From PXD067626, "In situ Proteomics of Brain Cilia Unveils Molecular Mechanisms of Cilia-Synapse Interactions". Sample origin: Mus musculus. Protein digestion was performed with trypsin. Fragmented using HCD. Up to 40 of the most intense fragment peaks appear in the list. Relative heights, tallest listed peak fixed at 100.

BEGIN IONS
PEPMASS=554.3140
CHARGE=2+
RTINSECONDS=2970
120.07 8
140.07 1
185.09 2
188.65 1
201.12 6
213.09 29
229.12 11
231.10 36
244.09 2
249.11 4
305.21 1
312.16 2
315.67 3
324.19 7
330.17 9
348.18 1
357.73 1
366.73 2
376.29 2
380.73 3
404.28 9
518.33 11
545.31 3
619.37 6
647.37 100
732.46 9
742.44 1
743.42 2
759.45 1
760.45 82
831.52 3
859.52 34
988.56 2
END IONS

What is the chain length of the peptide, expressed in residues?
It has 7 residues.

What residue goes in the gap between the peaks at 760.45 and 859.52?
The spacing of 99.07 matches valine (V), whose residue mass is 99.07.

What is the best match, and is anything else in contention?
[TMTpro]-VNEIVET, very high

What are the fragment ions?
y1 (120.07); int(VE-CO) (201.12); int(VE) (229.12); y2-H2O (231.10); int(NE) (244.09); y2 (249.11); whole tag (305.21); y3-H2O (330.17); y3 (348.18); a1 (376.29); b1 (404.28); b2 (518.33); prec-H2O^2 (545.31); a3 (619.37); b3 (647.37); a4 (732.46); b4-H2O (742.44); b4-NH3 (743.42); b4 (760.45); a5 (831.52); b5 (859.52); b6 (988.56)

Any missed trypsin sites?
Zero missed sites.

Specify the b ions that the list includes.
b1, b2, b3, b4, b5 and b6.

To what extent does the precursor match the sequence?
The deviation from the calculated m/z of 554.3145 is -0.9 ppm.